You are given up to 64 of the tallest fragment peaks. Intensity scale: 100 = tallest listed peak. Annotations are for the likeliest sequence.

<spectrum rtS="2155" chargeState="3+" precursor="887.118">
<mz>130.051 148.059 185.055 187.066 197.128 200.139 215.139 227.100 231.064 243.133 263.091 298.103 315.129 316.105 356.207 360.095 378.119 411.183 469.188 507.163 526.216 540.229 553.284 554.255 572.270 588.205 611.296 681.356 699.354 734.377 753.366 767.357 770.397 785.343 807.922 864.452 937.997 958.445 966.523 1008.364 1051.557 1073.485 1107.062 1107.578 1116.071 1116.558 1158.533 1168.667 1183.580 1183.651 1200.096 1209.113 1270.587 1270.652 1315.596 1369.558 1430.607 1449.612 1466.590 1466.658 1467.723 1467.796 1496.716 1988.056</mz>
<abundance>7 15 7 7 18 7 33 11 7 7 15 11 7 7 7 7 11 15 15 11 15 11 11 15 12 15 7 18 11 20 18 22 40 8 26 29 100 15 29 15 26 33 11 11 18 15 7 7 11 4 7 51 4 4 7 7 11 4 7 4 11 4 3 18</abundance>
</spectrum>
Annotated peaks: 215.14 a2 | 243.13 b2 | 411.18 b4-H2O | 540.23 b5-H2O | 734.38 y13++ | 767.36 b7-H2O | 807.92 y14++ | 864.45 y15++ | 938.00 y16++ | 1051.56 y18++ | 1107.06 y19-H2O++ | 1107.58 y19-NH3++ | 1116.07 y19++ | 1200.10 y21-H2O++ | 1209.11 y21++ | 1988.06 y17
Shortlist:
1. EIGEENIFLFGNLAESVDELRHK (confidence 90%)
Formula: C118H183N31O39
Calculated monoisotopic mass: 2658.3289 Da
Matched intensity: 43%
Bond coverage: 8 of 22
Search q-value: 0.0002
Order not shown by the fragments: E1-I2, G3-E4, G11-K23

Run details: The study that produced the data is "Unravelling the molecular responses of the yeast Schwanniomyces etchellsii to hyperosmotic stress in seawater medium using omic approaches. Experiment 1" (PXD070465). Recorded for this sample: organism: Schwanniomyces etchellsii; strain: CECT 11406; material: yeast cells. The protease used was trypsin. The experiment used TripleTOF 6600+ as its mass spectrometer.